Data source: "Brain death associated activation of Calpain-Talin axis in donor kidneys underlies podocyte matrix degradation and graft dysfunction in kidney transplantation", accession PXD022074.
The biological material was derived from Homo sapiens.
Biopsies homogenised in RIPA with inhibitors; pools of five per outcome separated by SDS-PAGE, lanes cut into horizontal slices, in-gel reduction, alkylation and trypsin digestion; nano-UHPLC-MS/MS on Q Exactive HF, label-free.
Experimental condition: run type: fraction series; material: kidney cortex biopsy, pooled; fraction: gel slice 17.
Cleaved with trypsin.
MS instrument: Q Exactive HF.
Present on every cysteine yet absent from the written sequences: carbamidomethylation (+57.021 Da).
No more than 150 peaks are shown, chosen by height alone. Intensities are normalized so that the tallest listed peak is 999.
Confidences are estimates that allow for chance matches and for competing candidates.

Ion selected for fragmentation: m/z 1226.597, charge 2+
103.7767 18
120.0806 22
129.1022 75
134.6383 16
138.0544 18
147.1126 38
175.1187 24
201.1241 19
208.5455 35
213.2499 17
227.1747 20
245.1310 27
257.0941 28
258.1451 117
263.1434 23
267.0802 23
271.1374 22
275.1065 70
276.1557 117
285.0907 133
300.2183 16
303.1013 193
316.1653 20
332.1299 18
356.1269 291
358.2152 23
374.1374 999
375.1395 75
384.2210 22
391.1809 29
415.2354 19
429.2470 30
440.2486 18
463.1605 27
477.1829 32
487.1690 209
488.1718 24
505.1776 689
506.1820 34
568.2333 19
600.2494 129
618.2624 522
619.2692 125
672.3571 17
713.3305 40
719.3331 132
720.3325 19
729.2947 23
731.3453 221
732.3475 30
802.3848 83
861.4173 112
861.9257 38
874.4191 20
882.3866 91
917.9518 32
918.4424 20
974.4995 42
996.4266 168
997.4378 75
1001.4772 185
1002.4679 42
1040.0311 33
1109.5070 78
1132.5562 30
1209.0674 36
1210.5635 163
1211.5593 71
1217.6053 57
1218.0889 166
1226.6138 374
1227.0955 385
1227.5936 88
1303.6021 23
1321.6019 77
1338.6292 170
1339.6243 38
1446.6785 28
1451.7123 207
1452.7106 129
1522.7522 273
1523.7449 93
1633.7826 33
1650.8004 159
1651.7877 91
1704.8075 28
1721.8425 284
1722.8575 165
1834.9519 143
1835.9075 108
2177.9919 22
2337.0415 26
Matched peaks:
y1-H2O	129.10
y1	147.11
int. LI	227.17
int. ML	245.13
y2-H2O	258.15
int. AQA	271.14
a2	275.11
y2	276.16
b2-H2O	285.09
b2	303.10
b3-H2O	356.13
int. MLI	358.22
b3	374.14
b3 M+1	375.14
int. IAQA	384.22
y3	391.18
a4	477.18
b4-H2O	487.17
b4-H2O M+1	488.17
b4	505.18
b4 M+1	506.18
b5-H2O	600.25
b5	618.26
b5 M+1	619.27
b6-H2O	713.33
y6	719.33
y6 M+1	720.33
b6	731.35
b6 M+1	732.35
b7	802.38
y15²⁺	861.42
y15²⁺ M+1	861.93
y7	882.39
y16²⁺	917.95
y17²⁺	974.50
y8	996.43
y8 M+1	997.44
b9	1001.48
y18²⁺	1040.03
y9	1109.51
y10	1210.56
y10 M+1	1211.56
p-H2O²⁺	1217.61
p-NH3²⁺	1218.09
y11-NH3	1321.60
y11	1338.63
y11 M+1	1339.62
y12	1451.71
y12 M+1	1452.71
y13	1522.75
y13 M+1	1523.74
y14-NH3	1633.78
y14	1650.80
y15-NH3	1704.81
y15	1721.84
y15 M+1	1722.86
y16	1834.95
Possible identities:
1. [Delta:H(2)C(2)]-EM[Oxidation]AMLIAQALQTINYGRDDEK [very likely]
Mods: an acetaldehyde adduct on the N-terminus and oxidation on M2 | Intensity explained: 81% | Cleavages seen: 17 of 20 | Protein match: Inositol monophosphatase 2 (IMPA2, O14732) | Position in protein: 268-288 | Species: Homo sapiens | Order not fixed by the main ion series: E1-M2, G16-D18